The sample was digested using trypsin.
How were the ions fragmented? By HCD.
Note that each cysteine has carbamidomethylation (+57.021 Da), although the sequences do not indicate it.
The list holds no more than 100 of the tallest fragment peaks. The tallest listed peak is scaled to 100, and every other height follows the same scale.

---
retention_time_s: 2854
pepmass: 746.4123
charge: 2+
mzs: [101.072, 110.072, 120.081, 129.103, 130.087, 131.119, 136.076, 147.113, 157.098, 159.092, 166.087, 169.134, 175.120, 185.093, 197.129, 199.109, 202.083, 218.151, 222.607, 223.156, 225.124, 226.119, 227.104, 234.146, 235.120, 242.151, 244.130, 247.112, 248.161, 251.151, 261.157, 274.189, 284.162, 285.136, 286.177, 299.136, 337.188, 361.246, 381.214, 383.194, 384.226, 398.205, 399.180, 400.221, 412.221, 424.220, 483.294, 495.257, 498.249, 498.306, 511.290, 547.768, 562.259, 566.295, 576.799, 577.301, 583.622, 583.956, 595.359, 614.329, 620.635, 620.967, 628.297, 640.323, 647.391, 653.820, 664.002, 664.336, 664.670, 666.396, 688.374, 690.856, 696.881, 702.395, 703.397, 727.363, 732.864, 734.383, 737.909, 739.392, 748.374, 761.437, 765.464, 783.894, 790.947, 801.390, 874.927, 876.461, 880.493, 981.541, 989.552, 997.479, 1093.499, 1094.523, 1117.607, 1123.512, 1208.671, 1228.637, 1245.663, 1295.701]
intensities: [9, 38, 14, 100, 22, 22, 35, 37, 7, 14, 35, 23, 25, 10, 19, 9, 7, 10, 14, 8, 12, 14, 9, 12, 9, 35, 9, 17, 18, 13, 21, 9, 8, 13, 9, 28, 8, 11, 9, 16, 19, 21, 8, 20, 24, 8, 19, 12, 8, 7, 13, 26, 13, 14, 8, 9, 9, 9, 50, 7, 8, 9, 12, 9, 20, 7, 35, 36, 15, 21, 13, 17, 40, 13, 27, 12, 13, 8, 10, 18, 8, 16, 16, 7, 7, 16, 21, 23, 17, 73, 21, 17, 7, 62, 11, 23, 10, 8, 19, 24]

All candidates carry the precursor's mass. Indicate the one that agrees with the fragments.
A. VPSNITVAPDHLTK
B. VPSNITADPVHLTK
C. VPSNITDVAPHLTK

C fits best. Number of matched b and y ions: 14 for A, 14 for B and 18 for C.

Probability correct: 0.99
Matched peaks: 147.113 y1+, 248.161 y2+, 361.246 y3+, 498.306 y4+, 595.359 y5+, 666.396 y6+, 765.464 y7+, 880.493 y8+, 981.541 y9+, 1208.671 y11+, 1295.701 y12+, 696.881 y13++, 197.129 b2+, 284.162 b3+, 398.205 b4+, 511.290 b5+, 727.363 b7+, 566.295 b11++, 129.103 y1-H2O+, 130.087 y1-NH3+, 614.329 b12-NH3++, 169.134 a2+, 483.294 a5+, 737.909 precursor-NH3++, 299.136 int(PSN), 383.194 int(DVAP), 412.221 int(PSNI), 628.297 int(PSNITD), 110.072 immonium H